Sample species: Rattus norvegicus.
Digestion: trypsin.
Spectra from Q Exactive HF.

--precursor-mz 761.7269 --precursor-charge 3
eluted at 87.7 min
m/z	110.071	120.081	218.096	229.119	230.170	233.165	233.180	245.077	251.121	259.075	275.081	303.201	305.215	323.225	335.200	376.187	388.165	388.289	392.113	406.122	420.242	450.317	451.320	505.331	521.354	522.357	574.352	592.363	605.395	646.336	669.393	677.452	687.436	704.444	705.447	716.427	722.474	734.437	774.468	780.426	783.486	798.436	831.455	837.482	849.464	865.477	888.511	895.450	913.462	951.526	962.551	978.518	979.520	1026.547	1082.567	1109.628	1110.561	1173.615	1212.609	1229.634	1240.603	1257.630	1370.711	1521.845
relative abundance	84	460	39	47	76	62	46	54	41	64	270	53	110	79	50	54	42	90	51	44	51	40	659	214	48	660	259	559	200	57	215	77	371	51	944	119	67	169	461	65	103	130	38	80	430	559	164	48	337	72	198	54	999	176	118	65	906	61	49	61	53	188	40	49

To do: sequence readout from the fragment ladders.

Precursor at m/z 761.7269 and 3+, hence neutral mass 2282.159 Da.

y ladder, starting at 19.018 for water plus a proton, read from the C-terminus:
y1 451.320: +432.302 = K(+304.21)
y2 522.357: +71.037 = A
y3 669.393: +147.036 = M(+15.99)
y4 798.436: +129.043 = E
y5 913.462: +115.026 = D
y6 1026.547: +113.085 = L/I
y7 1173.615: +147.068 = F
The whole peptide (MH+) lies 1109.55 above the last y ion, matching a gap (residues unknown)

b ions, from the N-terminus, starting at a proton (1.007):
b2 505.331: +504.324 = a gap consistent with L/I + S, or T + V, after taking off the terminal +304.21
b3 592.363: +87.032 = S
b4 705.447: +113.084 = L/I
b5 865.477: +160.030 = C(+57.02)
b6 979.520: +114.043 = N
b7 1110.561: +131.041 = M
b8 1257.630: +147.069 = F
b9 1370.711: +113.081 = L/I

What the steps support is (504.324 Da)SLC[+57.0215]NMFLDEM[+15.9949]AK[+304.2071]; they leave the rest open. Each L may be isoleucine.

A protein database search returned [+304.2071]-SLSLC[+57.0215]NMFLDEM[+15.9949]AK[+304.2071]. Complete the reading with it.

504.324 Da is [+304.2071]-SL, whose residues add up to 504.323.
Total: 2282.161 Da calculated, 2282.159 Da from the precursor.

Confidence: 99%
Peak assignments:
ion	m/z
b6	979.52
b4	705.45
b7	1110.56
y2	522.36
y1	451.32
b3	592.36
b5	865.48
imm(F)	120.08
y5-CH4SO	849.46
b4-H2O	687.44
y5	913.46
internal C[+57.0215]N	275.08
b3-H2O	574.35
y3	669.39
b2	505.33
y3-CH4SO	605.40
y6-CH4SO	962.55
b8	1257.63
y6	1026.55
y4-CH4SO	734.44
y4	798.44
a7	1082.57
cleaved tag	305.22
a5	837.48
a4	677.45
a6	951.53
y4-H2O	780.43
y7	1173.62
a8	1229.63
internal FLD	376.19
internal DE	245.08
b8-NH3	1240.60
y3-CH4SO++	303.20
internal DEM[+15.9949]	392.11
y3++	335.20
y5-H2O	895.45
internal LD	229.12
internal C[+57.0215]NM	406.12
internal LC[+57.0215]N	388.17
b9	1370.71